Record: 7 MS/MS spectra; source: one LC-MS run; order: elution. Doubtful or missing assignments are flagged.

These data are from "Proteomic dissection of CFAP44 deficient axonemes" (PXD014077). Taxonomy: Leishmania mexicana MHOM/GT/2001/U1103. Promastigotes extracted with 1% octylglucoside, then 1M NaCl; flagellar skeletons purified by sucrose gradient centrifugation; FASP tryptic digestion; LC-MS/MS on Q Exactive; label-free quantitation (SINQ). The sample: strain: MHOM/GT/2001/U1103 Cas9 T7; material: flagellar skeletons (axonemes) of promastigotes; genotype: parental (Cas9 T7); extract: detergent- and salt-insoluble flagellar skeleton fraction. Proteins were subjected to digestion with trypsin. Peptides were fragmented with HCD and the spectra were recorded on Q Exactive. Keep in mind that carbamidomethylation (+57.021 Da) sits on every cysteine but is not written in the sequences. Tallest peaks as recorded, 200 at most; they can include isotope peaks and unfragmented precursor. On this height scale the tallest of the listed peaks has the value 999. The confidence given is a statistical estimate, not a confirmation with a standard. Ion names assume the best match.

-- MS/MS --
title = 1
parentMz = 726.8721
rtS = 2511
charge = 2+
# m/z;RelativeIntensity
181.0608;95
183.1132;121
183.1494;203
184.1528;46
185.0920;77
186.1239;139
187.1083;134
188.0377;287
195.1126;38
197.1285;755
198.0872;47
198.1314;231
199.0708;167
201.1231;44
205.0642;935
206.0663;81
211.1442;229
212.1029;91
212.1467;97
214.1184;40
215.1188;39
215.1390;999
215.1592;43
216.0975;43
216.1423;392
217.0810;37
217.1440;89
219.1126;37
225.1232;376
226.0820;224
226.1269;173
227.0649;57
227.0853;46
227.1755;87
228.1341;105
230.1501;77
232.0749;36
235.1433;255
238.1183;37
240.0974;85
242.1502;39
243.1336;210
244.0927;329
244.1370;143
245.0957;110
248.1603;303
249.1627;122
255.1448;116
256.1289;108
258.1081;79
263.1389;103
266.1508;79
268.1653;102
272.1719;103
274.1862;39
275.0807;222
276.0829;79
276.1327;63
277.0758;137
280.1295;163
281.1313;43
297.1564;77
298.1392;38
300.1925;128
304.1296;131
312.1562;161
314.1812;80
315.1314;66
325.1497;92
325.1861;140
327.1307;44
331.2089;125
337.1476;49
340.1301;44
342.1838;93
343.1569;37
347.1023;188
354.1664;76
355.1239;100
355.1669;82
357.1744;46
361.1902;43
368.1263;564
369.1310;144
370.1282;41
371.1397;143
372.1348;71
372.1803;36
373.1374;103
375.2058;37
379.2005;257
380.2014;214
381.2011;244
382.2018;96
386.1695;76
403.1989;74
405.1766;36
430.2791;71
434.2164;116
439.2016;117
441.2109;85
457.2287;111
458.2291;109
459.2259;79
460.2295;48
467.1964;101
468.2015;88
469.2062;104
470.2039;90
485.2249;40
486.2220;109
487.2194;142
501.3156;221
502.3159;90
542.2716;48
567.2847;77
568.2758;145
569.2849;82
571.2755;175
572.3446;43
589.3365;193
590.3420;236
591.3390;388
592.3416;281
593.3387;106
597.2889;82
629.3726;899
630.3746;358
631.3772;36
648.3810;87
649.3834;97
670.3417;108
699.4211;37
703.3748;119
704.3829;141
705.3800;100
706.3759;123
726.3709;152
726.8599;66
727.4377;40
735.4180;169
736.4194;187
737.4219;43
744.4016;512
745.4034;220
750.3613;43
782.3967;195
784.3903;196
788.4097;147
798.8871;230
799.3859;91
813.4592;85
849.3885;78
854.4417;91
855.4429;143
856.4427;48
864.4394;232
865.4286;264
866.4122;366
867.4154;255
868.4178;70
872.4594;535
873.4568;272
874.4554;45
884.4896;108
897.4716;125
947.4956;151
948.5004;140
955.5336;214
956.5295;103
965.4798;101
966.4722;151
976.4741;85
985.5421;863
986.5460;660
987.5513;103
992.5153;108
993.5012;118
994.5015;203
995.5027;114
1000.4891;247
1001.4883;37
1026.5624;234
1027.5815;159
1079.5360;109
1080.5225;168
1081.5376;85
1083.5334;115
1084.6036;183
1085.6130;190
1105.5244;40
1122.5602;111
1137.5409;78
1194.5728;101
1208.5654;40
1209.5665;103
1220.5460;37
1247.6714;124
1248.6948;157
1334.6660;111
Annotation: 274.19 -> y2 +VR; 331.21 -> y3 +G; 430.28 -> y4 +V; 501.32 -> y5 +A; 629.37 -> y7 +GA; 744.40 -> y8 +D; 872.46 -> y9 +Q; 985.54 -> y10 +L; 1084.60 -> y11 +V; 1247.67 -> y12 +Y; 205.06 -> b2 +GM(+15.99); 368.13 -> b3 +Y; 467.20 -> b4 +V; 314.18 -> y3-NH3; 854.44 -> y9-H2O; 304.13 -> b3-CH4SO; 403.20 -> b4-CH4SO; 340.13 -> a3; 439.20 -> a4; 726.37 -> prec^2; 228.13 -> int. AVG; 242.15 -> int. AAV; 244.09 -> int. DGA; 315.13 -> int. DGAA; 357.17 -> int. LQD; 206.07 -> b2+i; 245.10 -> int. DGA+i; 369.13 -> b3+i; 502.32 -> y5+i; 630.37 -> y7+i; 631.38 -> y7+2i; 745.40 -> y8+i; 855.44 -> y9-H2O+i; 856.44 -> y9-H2O+2i; 873.46 -> y9+i; 874.46 -> y9+2i; 986.55 -> y10+i; 987.55 -> y10+2i; 1085.61 -> y11+i
Interpretation: GM(+15.99)YVLQDGAAVGVR with an M+1 precursor (confidence 0.99)
Neutral mass: 1451.730 Da (M+1 peak)
Order not fixed by the main ion series: G1-M2, G8-A9, V13-R14

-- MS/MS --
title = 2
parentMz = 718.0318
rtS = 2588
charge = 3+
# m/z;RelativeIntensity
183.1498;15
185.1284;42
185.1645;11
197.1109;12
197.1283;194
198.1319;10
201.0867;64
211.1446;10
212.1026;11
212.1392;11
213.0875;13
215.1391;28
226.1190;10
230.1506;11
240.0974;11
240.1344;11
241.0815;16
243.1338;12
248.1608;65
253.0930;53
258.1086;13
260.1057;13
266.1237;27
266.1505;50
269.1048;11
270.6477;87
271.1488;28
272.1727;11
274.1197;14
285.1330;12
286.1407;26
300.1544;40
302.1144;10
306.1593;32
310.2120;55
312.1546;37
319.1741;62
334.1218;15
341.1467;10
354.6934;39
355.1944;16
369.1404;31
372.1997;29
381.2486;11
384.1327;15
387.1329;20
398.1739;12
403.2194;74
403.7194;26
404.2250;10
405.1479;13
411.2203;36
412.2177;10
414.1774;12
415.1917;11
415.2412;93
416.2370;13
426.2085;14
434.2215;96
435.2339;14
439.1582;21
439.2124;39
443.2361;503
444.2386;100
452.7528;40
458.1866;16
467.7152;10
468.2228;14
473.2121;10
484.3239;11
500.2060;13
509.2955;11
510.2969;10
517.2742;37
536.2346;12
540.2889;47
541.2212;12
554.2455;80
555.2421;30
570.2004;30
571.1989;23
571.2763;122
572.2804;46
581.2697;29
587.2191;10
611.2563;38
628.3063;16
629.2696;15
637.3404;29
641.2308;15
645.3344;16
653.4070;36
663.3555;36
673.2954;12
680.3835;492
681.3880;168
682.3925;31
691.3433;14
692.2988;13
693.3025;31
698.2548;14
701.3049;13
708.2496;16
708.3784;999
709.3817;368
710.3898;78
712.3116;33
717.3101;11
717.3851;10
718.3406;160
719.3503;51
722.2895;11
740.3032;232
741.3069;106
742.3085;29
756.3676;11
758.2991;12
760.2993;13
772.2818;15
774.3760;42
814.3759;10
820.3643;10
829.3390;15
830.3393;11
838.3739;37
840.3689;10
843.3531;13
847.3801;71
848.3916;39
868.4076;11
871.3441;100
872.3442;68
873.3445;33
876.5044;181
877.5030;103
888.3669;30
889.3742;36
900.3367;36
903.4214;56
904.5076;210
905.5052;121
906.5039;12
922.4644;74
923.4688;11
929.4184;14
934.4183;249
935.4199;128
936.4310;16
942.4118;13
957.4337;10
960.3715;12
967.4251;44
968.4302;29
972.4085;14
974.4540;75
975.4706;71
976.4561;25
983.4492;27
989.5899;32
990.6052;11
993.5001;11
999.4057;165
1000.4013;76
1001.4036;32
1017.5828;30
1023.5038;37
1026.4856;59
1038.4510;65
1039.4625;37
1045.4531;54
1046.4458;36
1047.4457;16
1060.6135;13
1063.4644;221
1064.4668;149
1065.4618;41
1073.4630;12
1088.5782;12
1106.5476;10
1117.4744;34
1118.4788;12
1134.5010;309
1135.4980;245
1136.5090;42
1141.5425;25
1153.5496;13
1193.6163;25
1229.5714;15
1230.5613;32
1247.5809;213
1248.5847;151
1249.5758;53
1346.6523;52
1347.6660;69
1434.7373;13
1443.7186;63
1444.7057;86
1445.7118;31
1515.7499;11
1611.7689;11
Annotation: 306.16 -> y2 +MR; 434.22 -> y3 +Q; 571.28 -> y4 +H; 286.14 -> y4^2; 847.38 -> y6 +EF; 934.42 -> y7 +S; 467.72 -> y7^2; 1063.46 -> y8 +E; 1134.50 -> y9 +A; 1247.58 -> y10 +L; 1346.65 -> y11 +V; 1443.72 -> y12 +P; 372.20 -> b4; 443.24 -> b5 +A; 540.29 -> b6 +P; 270.65 -> b6^2; 637.34 -> b7 +P; 319.17 -> b7^2; 708.38 -> b8 +A; 354.69 -> b8^2; 403.22 -> b9^2 +P; 904.51 -> b10 +V; 452.75 -> b10^2; 1017.58 -> b11 +L; 509.30 -> b11^2; 554.25 -> y4-NH3; 415.19 -> y6-H2O^2; 1045.45 -> y8-H2O; 1117.47 -> y9-NH3; 1229.57 -> y10-H2O; 1230.56 -> y10-NH3; 426.21 -> b5-NH3; 415.24 -> a5; 680.38 -> a8; 876.50 -> a10; 989.59 -> a11; 185.13 -> int. LA; 197.13 -> int. PV; 201.09 -> int. AE; 240.13 -> int. AAP; 260.11 -> int. QM; 266.12 -> int. HQ; 266.15 -> int. APP; 285.13 -> int. FH; 310.21 -> int. PVL; 381.25 -> int. APVL; 414.18 -> int. EFH; 198.13 -> int. PV+i; 271.15 -> b6^2+i; 355.19 -> b8^2+i; 403.72 -> b9^2+i; 404.23 -> b9^2+2i; 444.24 -> b5+i; 572.28 -> y4+i; 681.39 -> a8+i; 682.39 -> a8+2i; 709.38 -> b8+i; 710.39 -> b8+2i; 877.50 -> a10+i; 905.51 -> b10+i; 906.50 -> b10+2i; 935.42 -> y7+i; 936.43 -> y7+2i; 1064.47 -> y8+i; 1065.46 -> y8+2i; 1118.48 -> y9-NH3+i; 1135.50 -> y9+i; 1136.51 -> y9+2i; 1248.58 -> y10+i; 1347.67 -> y11+i
Interpretation: RSGAAPPAPVLAESEFHQMR with an M+1 precursor (confidence 0.99)
Neutral mass: 2151.074 Da (M+1 peak)
Order not fixed by the main ion series: R1-A4, E15-F16, M19-R20

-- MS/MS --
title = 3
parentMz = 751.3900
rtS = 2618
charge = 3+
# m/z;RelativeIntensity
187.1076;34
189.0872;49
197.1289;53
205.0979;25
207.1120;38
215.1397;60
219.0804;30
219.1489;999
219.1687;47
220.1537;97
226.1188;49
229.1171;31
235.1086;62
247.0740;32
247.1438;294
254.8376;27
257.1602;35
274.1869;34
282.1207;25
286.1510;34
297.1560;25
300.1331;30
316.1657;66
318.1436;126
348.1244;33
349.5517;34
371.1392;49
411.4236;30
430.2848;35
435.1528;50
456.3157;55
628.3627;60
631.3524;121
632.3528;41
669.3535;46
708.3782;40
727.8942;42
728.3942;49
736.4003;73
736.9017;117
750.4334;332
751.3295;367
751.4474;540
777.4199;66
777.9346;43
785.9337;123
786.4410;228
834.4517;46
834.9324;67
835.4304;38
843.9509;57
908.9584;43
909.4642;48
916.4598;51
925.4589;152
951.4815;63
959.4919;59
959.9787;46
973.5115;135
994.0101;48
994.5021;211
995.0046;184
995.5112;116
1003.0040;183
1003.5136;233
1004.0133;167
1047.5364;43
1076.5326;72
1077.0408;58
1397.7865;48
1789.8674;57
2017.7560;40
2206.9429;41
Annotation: 430.28 -> y3 +VRR; 628.36 -> y11^2; 736.40 -> y13^2 +SE; 785.93 -> y14^2 +V; 908.96 -> y16^2 +MD; 959.49 -> y17^2 +T; 1003.00 -> y18^2 +S; 1076.53 -> y19^2 +F; 247.14 -> b2 +VF; 728.39 -> y6-NH3; 727.89 -> y13-NH3^2; 777.42 -> y14-NH3^2; 834.45 -> y15-H2O^2; 834.93 -> y15-NH3^2; 994.01 -> y18-H2O^2; 994.50 -> y18-NH3^2; 316.17 -> b3-H2O; 219.15 -> a2; 187.11 -> int. VS; 189.09 -> int. ST; 197.13 -> int. PV; 207.11 -> int. FS-CO; 219.08 -> int. MD-CO; 229.12 -> int. EV; 235.11 -> int. FS; 247.07 -> int. MD; 435.15 -> int. STMD; 220.15 -> a2+i; 736.90 -> y13^2+i; 786.44 -> y14^2+i; 835.43 -> y15-NH3^2+i; 909.46 -> y16^2+i; 995.00 -> y18-NH3^2+i; 995.51 -> y18-NH3^2+2i; 1003.51 -> y18^2+i; 1004.01 -> y18^2+2i; 1077.04 -> y19^2+i
Interpretation: VFSTMDVSESGRLPVSEVRR with an M+1 precursor (confidence 0.90)
Neutral mass: 2251.148 Da (M+1 peak)
Order not fixed by the main ion series: M5-D6, S8-E9, S10-E17, V18-R20

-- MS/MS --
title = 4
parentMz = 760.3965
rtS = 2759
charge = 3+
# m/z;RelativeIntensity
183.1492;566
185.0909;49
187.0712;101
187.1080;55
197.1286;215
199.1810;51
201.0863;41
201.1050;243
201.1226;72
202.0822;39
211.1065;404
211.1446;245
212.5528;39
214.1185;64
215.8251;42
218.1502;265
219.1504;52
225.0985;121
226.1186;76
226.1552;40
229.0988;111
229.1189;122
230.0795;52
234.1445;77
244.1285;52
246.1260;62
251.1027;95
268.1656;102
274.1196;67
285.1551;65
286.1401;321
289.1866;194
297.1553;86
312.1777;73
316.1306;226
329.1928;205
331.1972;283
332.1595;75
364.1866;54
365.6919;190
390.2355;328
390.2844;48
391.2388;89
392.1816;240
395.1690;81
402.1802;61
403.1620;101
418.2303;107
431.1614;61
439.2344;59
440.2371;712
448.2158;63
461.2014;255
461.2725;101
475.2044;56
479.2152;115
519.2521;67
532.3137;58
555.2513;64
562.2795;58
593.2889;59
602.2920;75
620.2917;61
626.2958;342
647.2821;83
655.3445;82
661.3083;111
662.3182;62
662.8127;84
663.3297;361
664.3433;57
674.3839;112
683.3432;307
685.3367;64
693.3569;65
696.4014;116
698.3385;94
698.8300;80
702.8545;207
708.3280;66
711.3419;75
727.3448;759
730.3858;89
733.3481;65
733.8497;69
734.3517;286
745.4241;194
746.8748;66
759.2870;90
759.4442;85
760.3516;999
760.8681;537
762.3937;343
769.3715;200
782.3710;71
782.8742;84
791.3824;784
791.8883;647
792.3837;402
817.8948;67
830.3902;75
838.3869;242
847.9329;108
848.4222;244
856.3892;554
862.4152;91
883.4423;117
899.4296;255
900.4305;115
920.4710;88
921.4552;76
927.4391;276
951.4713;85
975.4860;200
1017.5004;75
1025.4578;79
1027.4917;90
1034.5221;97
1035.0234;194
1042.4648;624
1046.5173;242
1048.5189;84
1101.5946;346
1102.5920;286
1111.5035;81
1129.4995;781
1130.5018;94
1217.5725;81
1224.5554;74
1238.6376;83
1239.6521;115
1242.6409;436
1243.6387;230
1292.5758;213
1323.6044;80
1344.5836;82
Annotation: 218.15 -> y2 +AK; 289.19 -> y3 +A; 390.24 -> y4 +T; 461.27 -> y5 +A; 532.31 -> y6 +A; 674.38 -> y8 +AA; 745.42 -> y9 +A; 1101.59 -> y13; 920.47 -> y19^2; 1034.52 -> y21^2 +PM; 211.14 -> b2 +LP; 439.23 -> b4 +PM; 201.12 -> y2-NH3; 187.11 -> y4-NH3^2; 183.15 -> a2; 391.24 -> y4+i; 1035.02 -> y21^2+i; 1102.59 -> y13+i
Interpretation: LPPMSIYTHHGEAVAAAAATAAK with an M+1 precursor (confidence 0.90)
Neutral mass: 2278.168 Da (M+1 peak)
Order not fixed by the main ion series: L1-P2, P3-M4, S5-H10, G11-V14, A22-K23

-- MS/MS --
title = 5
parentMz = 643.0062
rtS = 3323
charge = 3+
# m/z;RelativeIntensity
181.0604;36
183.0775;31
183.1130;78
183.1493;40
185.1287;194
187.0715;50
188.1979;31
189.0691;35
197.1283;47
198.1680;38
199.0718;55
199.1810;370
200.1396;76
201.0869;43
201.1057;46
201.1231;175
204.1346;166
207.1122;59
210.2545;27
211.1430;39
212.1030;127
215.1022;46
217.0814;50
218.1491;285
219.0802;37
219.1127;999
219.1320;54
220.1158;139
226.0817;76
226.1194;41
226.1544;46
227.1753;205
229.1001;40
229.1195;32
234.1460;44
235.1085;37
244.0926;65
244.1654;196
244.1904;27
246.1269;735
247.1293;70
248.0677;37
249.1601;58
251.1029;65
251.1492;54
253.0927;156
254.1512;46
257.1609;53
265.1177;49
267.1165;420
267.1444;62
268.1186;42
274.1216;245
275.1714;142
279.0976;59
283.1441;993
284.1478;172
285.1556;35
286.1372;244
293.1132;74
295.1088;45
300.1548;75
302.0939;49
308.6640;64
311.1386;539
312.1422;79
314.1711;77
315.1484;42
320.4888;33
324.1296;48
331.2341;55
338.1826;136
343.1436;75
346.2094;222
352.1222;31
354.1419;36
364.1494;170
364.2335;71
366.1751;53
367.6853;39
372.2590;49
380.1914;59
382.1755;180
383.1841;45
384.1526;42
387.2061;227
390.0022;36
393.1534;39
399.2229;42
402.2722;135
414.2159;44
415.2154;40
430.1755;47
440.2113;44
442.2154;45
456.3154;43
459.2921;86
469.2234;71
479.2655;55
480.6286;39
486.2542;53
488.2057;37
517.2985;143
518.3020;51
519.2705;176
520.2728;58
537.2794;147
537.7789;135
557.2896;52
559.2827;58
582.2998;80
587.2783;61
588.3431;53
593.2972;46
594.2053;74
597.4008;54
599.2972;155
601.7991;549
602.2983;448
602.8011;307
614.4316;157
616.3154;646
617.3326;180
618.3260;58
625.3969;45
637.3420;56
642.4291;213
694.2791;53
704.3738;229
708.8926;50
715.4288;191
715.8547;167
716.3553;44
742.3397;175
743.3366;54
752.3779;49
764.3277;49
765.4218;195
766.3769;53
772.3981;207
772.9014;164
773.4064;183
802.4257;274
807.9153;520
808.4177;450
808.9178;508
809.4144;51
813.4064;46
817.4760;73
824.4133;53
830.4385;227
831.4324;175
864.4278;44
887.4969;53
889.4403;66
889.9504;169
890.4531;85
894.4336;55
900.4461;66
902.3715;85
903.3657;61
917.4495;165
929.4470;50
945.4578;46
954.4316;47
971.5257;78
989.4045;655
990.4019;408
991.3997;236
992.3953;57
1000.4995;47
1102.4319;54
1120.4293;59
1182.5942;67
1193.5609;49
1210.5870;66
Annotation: 218.15 -> y2 +AK; 331.23 -> y3 +I; 402.27 -> y4 +A; 517.30 -> y5 +D; 715.43 -> y7 +VV; 274.12 -> b2 +CI; 387.21 -> b3 +L; 637.34 -> b5 +LH; 752.38 -> b6 +D; 200.14 -> y2-H2O; 201.12 -> y2-NH3; 367.69 -> b6-H2O^2; 1193.56 -> b11-H2O; 246.13 -> a2; 247.13 -> a2+i; 518.30 -> y5+i
Interpretation: CILLHDASEATVVDAIAK with an M+1 precursor (confidence 0.90)
Neutral mass: 1925.997 Da (M+1 peak)
Order not fixed by the main ion series: C1-I2, L4-H5, A7-T11, A17-K18

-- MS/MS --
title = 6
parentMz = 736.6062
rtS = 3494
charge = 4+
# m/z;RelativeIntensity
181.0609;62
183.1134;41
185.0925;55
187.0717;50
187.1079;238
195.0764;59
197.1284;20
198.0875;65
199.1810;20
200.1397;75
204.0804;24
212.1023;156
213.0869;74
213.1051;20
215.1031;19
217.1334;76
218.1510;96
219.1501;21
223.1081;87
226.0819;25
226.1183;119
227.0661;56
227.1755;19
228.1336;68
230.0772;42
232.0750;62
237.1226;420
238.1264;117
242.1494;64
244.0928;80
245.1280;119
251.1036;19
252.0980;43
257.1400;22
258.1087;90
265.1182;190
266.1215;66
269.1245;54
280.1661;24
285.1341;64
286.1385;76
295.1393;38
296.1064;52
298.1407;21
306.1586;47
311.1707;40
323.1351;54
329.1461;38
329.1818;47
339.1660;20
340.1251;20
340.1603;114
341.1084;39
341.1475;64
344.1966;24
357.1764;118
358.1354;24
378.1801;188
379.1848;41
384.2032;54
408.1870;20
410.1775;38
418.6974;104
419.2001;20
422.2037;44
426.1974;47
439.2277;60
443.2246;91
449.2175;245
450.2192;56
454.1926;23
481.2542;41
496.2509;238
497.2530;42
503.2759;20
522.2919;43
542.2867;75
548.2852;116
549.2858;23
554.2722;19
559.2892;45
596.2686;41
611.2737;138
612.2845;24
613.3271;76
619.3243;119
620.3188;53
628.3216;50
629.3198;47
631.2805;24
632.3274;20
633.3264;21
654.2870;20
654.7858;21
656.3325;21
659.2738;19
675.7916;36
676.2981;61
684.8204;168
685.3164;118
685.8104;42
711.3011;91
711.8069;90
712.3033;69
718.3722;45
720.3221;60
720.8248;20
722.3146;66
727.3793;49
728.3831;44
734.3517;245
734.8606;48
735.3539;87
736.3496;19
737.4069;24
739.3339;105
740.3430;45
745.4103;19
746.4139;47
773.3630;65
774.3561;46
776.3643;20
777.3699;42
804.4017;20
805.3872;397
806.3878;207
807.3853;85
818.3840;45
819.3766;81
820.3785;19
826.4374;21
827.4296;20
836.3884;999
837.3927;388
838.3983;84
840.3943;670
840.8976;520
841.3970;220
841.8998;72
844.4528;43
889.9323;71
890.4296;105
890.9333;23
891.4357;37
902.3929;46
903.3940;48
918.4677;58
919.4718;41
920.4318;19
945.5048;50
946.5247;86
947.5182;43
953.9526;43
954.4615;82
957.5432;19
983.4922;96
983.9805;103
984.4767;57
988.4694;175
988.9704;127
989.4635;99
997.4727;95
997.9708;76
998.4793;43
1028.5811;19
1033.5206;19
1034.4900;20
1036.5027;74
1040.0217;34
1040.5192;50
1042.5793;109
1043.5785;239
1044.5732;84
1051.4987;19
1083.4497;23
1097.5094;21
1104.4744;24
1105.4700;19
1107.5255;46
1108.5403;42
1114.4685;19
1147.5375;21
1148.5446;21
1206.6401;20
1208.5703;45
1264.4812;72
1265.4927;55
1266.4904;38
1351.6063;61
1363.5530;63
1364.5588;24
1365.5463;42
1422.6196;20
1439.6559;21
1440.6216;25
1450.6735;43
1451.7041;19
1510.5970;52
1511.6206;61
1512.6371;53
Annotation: 496.25 -> y4; 611.27 -> y5 +D; 739.33 -> y6 +Q; 836.39 -> y7 +P; 418.70 -> y7^2; 1036.50 -> y9 +SI; 1097.51 -> b8; 684.82 -> b10^2 +RD; 734.35 -> b11^2 +V; 840.39 -> b13^2 +PD; 889.93 -> b14^2 +V; 953.95 -> b15^2 +Q; 997.47 -> b16^2 +S; 722.31 -> y6-NH3; 818.38 -> y7-H2O; 1147.54 -> y10-NH3; 1351.61 -> b10-NH3; 1450.67 -> b11-NH3; 988.47 -> b16-H2O^2; 296.11 -> a2; 311.17 -> int. QSI-H2O; 329.18 -> int. QSI; 341.15 -> int. PQD; 419.20 -> y7^2+i; 497.25 -> y4+i; 685.32 -> b10^2+i; 740.34 -> y6+i; 837.39 -> y7+i; 838.40 -> y7+2i; 840.90 -> b13^2+i; 841.40 -> b13^2+2i; 841.90 -> b13^2+3i; 890.43 -> b14^2+i; 890.93 -> b14^2+2i; 891.44 -> b14^2+3i; 954.46 -> b15^2+i; 988.97 -> b16-H2O^2+i; 989.46 -> b16-H2O^2+2i; 997.97 -> b16^2+i; 998.48 -> b16^2+2i; 1148.54 -> y10-NH3+i
Interpretation: CYFREVLERDVPDVQSIPQDSFSR with an M+1 precursor (confidence 0.80) / CYFREVLERDVPDVQ(+0.98)SIPQDSFSR (confidence 0.05)
Neutral mass: 2942.396 Da (M+1 peak)

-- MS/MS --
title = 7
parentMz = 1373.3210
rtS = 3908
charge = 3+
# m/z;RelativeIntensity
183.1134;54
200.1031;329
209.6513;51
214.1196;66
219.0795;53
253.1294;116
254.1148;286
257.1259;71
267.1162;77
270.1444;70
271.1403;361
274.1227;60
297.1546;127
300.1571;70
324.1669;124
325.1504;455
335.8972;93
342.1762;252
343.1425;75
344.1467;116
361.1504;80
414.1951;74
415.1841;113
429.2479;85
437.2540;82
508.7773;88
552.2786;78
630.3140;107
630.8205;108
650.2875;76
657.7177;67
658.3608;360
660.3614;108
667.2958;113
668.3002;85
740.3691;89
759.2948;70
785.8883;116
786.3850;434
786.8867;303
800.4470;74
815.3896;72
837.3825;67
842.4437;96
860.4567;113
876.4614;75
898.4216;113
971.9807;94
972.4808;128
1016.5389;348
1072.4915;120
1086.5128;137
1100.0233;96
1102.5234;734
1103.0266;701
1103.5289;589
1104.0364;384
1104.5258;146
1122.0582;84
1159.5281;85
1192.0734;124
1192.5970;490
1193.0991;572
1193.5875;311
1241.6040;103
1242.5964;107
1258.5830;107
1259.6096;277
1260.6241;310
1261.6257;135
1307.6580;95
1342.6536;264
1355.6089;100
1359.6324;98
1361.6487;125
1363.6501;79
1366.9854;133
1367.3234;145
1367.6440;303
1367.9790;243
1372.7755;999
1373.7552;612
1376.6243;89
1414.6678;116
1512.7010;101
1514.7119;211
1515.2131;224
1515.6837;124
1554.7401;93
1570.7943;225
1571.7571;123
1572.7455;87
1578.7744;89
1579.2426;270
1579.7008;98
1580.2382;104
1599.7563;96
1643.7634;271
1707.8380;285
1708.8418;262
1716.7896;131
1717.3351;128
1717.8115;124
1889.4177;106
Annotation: 1016.54 -> y8; 508.78 -> y8^2; 1260.62 -> y10 +EN(+0.98); 630.82 -> y10^2; 1571.76 -> y13 +PVD; 786.39 -> y13^2; 898.42 -> y15^2 +SH; 971.98 -> y16^2 +F; 1192.60 -> y21^2; 1514.71 -> y27^2; 1579.24 -> y28^2 +E; 1716.79 -> y30^2 +FK; 200.10 -> b2 +QA; 271.14 -> b3 +A; 342.18 -> b4 +A; 1242.60 -> y10-H2O; 1554.74 -> y13-NH3; 1707.84 -> y30-H2O^2; 253.13 -> b3-H2O; 254.11 -> b3-NH3; 324.17 -> b4-H2O; 325.15 -> b4-NH3; 437.25 -> b5-H2O; 552.28 -> b6-H2O; 667.30 -> b7-H2O; 1072.49 -> b10-NH3; 1159.53 -> b11-NH3; 1366.99 -> prec-H2O^3; 214.12 -> int. AAA; 300.16 -> int. ALD; 344.15 -> int. LDD; 415.18 -> int. ALDD; 668.30 -> b7-H2O+i; 786.89 -> y13^2+i; 972.48 -> y16^2+i; 1193.10 -> y21^2+i; 1261.63 -> y10+i; 1367.32 -> prec-H2O^3+i; 1515.21 -> y27^2+i
Interpretation: QAAALDDFKESEEALDAAGIEFSHPVDEN(+0.98)NEEVLTRR with an M+1 precursor (confidence 0.90)
Neutral mass: 4116.941 Da (M+1 peak)
Order not fixed by the main ion series: Q1-A2, L5-D7, F8-K9, S11-D16, A17-E21, S23-H24, P25-D27, E28-N29, N30-R37